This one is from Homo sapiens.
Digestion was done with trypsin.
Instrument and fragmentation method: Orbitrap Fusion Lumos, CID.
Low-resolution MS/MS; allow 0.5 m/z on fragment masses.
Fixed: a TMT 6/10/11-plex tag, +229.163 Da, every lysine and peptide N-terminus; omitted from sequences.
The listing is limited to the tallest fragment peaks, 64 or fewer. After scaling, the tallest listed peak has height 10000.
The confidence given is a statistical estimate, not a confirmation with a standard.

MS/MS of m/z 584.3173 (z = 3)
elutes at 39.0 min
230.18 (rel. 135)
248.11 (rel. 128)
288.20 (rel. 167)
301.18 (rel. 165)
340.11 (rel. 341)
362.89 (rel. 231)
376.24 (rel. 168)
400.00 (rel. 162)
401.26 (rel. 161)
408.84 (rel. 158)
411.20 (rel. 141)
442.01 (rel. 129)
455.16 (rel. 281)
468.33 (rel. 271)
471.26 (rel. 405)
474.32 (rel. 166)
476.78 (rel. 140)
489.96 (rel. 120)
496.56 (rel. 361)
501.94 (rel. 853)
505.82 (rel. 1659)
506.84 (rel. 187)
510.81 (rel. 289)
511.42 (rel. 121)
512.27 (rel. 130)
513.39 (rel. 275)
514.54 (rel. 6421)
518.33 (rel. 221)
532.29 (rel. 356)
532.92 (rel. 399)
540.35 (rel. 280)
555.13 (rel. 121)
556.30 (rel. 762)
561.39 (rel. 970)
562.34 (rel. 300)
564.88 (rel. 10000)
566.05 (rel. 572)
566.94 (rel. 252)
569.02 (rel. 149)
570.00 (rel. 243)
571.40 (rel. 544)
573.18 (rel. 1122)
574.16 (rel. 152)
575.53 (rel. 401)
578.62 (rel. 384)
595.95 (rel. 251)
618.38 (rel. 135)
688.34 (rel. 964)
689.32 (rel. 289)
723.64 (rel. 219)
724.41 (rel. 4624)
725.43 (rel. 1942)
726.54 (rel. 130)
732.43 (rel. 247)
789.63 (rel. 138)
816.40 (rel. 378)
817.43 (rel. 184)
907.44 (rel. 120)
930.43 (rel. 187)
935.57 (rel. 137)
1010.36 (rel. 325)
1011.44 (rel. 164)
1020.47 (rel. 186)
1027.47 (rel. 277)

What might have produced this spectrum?
LAFYPNQDGDILR
How sure: 0.99
Close rivals: none close

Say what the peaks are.
468.33 is b6++ | 514.54 is y9++ | 532.29 is b7++ | 556.30 is y5-NH3 | 561.39 is b3 | 562.34 is b3 iso1 | 573.18 is y5 | 574.16 is y5 iso1 | 595.95 is y10++ | 688.34 is y6 | 689.32 is y6 iso1 | 724.41 is b4 | 725.43 is b4 iso1 | 732.43 is b11++ | 816.40 is y7 | 817.43 is y7 iso1 | 1027.47 is y9

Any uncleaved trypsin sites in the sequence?
Missed cleavages: none.

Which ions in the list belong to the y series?
y5, y6, y7, y9 and y10.

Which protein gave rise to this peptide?
GTPase-activating protein and VPS9 domain-containing protein 1 (GAPVD1, Q14C86), residues 1328 to 1340.

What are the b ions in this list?
b3, b4, b6, b7 and b11.